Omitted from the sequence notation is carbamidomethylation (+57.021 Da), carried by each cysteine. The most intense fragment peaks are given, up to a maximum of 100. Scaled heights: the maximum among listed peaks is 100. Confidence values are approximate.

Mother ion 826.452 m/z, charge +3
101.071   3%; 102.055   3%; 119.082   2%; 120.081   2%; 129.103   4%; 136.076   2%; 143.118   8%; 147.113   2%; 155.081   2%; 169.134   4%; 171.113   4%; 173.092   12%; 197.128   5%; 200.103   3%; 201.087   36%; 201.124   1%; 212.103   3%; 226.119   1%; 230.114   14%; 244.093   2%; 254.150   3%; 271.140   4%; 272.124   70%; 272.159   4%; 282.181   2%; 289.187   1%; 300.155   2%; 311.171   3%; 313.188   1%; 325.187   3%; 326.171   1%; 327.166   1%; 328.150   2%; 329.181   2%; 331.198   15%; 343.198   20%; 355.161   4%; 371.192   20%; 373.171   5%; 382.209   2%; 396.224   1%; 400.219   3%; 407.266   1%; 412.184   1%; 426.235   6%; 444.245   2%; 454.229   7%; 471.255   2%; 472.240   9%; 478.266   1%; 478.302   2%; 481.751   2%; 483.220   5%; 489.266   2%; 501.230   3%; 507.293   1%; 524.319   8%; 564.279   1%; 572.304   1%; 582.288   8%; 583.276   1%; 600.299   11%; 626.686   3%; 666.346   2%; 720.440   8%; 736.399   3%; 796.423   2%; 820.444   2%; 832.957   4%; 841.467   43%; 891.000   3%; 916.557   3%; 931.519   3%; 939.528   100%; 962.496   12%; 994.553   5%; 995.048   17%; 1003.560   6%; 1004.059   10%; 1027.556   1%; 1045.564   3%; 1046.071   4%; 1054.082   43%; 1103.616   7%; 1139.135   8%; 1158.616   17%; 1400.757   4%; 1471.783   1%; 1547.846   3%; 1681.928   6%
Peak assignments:
mz,ion
147.113,y1
331.198,y3
478.266,y4
666.346,y6
962.496,y9
481.751,y9++
1158.616,y11
1400.757,y13
1471.783,y14
736.399,y14++
1681.928,y16
841.467,y16++
891.000,y17++
939.528,y18++
1003.560,y19++
1054.082,y20++
1103.616,y21++
1139.135,y22++
201.087,b2
272.124,b3
371.192,b4
472.240,b5
600.299,b6
796.423,b8
129.103,y1-H2O
313.188,y3-H2O
832.957,y16-NH3++
994.553,y19-H2O++
995.048,y19-NH3++
1045.564,y20-NH3++
454.229,b5-H2O
582.288,b6-H2O
583.276,b6-NH3
173.092,a2
343.198,a4
444.245,a5
572.304,a6
820.444,precursor-H2O+++
143.118,int AV-CO
169.134,int PV-CO
171.113,int AV
197.128,int PV
200.103,int AQ
201.124,int VT
212.103,int TQ-H2O
226.119,int QP
230.114,int TQ
254.150,int AVT-H2O
272.159,int AVT
282.181,int PLA
300.155,int Q(+0.98)AV
311.171,int VTQ-H2O
325.187,int QPV
327.166,int TQP
329.181,int VTQ
396.224,int PLAN
400.219,int AVTQ
407.266,int PVPL
426.235,int VTQP
478.302,int PVPLA
524.319,int PLANK
101.071,imm. Q
120.081,imm. F
1004.059,y19++ iso1
1046.071,y20-NH3++ iso1
Likeliest peptide: AQ(+0.98)AVTQPVPLANKPVPAQSTFPSK
Posterior probability: 0.99
Other possibilities: none
PTMs: deamidation on Q2
Calculated mass: 2476.3326 Da
Intensity explained: 90%
Cleavages seen: 15 of 23
Residues whose order the peaks leave open: A1-Q2, P9-L10, N12-K13, P14-V15, P16-Q18, S19-T20, P22-S23

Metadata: Sample organism: Homo sapiens. Conditions of this sample: material: cells; strain: 143B.TK- and its rho0 derivative (mixed); method: SILAC labelling, Q Exactive; silac mix: rho0 cells versus parental 143B.TK- cells. Proteins were cut into peptides with trypsin. Note that fragmentation was by HCD.